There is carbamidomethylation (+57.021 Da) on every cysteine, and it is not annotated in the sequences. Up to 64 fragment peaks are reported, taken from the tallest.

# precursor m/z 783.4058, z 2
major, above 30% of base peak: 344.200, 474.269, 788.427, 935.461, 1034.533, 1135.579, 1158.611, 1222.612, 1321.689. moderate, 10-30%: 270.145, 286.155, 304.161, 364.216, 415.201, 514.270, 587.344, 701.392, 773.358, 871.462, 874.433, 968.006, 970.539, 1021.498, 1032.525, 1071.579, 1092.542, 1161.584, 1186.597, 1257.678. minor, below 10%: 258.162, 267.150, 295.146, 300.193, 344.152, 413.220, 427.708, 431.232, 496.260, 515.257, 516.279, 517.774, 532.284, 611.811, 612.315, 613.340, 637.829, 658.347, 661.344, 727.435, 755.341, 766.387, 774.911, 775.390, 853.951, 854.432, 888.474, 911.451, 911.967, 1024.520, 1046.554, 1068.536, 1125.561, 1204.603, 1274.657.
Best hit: MLVSTVM(+15.99)SNIGLER
Conf.: 99%
Calculated monoisotopic mass: 1564.7953 Da | Error: +1.1 ppm | Explained intensity: 67% | Bonds covered: 9 of 13 | Species: Myxococcus xanthus | Neutral mass: 1564.797 Da | Order not fixed by the main ion series: M1-L2, N9-I10, G11-L12, E13-R14
Peak identities: 286.16 = y2-18; 300.19 = internal LVS; 304.16 = y2; 344.20 = b3; 413.22 = b4-18; 431.23 = b4; 474.27 = y4; 514.27 = b5-18; 517.77 = y9^2; 532.28 = b5; 611.81 = y11^2; 612.32 = y11^2 isotope; 613.34 = b6-18; 661.34 = y12^2; 701.39 = y6; 788.43 = y7; 871.46 = y8-64; 935.46 = y8; 970.54 = y9-64; 1034.53 = y9; 1071.58 = y10-64; 1092.54 = b10; 1135.58 = y10; 1158.61 = y11-64; 1204.60 = y11-18; 1222.61 = y11; 1257.68 = y12-64; 1321.69 = y12

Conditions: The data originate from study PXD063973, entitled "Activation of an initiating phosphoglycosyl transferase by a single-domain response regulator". Origin (species): Myxococcus xanthus DK 1622. Conditions of this sample: strain: DK1622 background; material: cells. The enzyme used for digestion was trypsin. MS2 spectra: HCD, acquired on Orbitrap Exploris 480.